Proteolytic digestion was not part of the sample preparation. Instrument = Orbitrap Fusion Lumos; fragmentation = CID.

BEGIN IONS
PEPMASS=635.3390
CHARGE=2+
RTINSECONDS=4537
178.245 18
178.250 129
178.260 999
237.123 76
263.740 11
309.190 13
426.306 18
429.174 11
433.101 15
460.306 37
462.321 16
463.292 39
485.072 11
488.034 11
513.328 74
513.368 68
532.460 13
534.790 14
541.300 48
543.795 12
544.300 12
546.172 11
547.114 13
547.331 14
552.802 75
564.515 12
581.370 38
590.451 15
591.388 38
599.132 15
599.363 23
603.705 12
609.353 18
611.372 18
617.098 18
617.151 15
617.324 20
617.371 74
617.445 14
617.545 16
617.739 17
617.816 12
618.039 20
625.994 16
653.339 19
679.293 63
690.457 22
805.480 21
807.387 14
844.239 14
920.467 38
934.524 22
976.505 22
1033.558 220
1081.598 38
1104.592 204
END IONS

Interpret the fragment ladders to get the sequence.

In neutral form, the 2+ precursor at m/z 635.3390 has a mass of 1268.663 Da.

y ladder from the C-terminus, baseline water + proton = 19.018:
y2 237.123: +218.105 = a gap that may be A + F (this step gives no order)
y4 463.292: +226.169 = possibly L/I + L/I
y5 591.388: +128.096 = K
y6 690.457: +99.069 = V
y7 805.480: +115.023 = D
y8 934.524: +129.044 = E
y9 1081.598: +147.074 = F
Difference between MH+ and the last y ion: 188.07 = a gap that may be G + M, or S + T (this step gives no order)

Stepping through the b ions from the N-terminus, beginning from a proton (1.007):
b? 679.293: +678.286 = an unresolved gap
b? 807.387: +128.094 = K
b? 920.467: +113.080 = L/I
b? 1033.558: +113.091 = L/I
b? 1104.592: +71.034 = A
Between the last b ion and the whole peptide (MH+ - H2O): 147.07 = F

That gives <gap 188.07>FEDVKLLAF; these steps do not settle the rest. L stands for leucine or isoleucine, which have the same mass.

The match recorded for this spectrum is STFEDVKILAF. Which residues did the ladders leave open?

ST weighs 188.080, for the gap of 188.07.
Whole peptide: calculated 1268.665 Da, measured 1268.663.

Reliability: firm, 99%
Ion assignments:
| m/z | ion |
|---|---|
| 237.123 | y2 |
| 426.306 | KILA internal |
| 463.292 | y4 |
| 541.300 | y9++ |
| 543.795 | b10-H2O++ |
| 544.300 | b10-H2O++ iso1 |
| 552.802 | b10++ |
| 591.388 | y5 |
| 679.293 | b6 |
| 690.457 | y6 |
| 805.480 | y7 |
| 807.387 | b7 |
| 920.467 | b8 |
| 934.524 | y8 |
| 1033.558 | b9 |
| 1081.598 | y9 |
| 1104.592 | b10 |